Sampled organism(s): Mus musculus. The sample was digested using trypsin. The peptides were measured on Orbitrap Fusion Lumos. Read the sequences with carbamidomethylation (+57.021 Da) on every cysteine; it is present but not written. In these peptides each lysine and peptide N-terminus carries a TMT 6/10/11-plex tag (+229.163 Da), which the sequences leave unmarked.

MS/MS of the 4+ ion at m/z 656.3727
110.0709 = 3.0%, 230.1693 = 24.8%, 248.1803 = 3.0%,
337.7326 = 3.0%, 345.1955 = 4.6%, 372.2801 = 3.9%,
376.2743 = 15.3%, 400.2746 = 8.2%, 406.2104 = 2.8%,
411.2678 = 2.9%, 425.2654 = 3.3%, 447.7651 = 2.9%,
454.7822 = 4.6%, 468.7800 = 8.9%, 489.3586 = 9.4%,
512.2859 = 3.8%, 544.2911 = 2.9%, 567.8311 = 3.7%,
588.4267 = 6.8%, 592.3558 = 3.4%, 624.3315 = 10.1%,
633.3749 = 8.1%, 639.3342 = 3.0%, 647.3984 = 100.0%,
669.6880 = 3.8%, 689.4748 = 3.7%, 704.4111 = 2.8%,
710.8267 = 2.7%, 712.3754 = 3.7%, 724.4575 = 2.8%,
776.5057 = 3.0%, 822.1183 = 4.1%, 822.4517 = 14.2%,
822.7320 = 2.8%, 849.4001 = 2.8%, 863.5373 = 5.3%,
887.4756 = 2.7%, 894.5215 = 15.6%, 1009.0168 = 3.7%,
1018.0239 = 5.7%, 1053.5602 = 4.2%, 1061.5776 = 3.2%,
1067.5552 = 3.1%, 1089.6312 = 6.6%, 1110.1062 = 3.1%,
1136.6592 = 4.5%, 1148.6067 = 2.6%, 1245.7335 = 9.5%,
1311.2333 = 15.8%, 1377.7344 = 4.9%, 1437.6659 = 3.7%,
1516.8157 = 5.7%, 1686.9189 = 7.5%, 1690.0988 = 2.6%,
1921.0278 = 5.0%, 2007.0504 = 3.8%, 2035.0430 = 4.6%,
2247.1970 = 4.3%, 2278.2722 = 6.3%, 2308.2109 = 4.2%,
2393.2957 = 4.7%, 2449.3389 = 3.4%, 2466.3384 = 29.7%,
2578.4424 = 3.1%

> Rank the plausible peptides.
* DKFSPTQDRPESSTVLK, probability 99%

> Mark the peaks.
230.17 → intact tag
345.20 → b(1)
376.27 → y(1)
425.27 → b(3)++
468.78 → b(4)++
489.36 → y(2)
567.83 → b(6)++
588.43 → y(3)
689.47 → y(4)
776.51 → y(5)
863.54 → y(6)
887.48 → y(14)++
1009.02 → b(14)-H2O++
1018.02 → b(14)++
1067.56 → b(15)++
1089.63 → y(8)
1245.73 → y(9)
1377.73 → b(8)
1516.82 → b(9)-NH3
1686.92 → y(13)
1921.03 → y(15)
2007.05 → a(14)
2035.04 → b(14)
2247.20 → b(16)
2278.27 → y(16)

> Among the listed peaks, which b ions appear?
b1, b3, b4, b6, b8, b14, b15 and b16.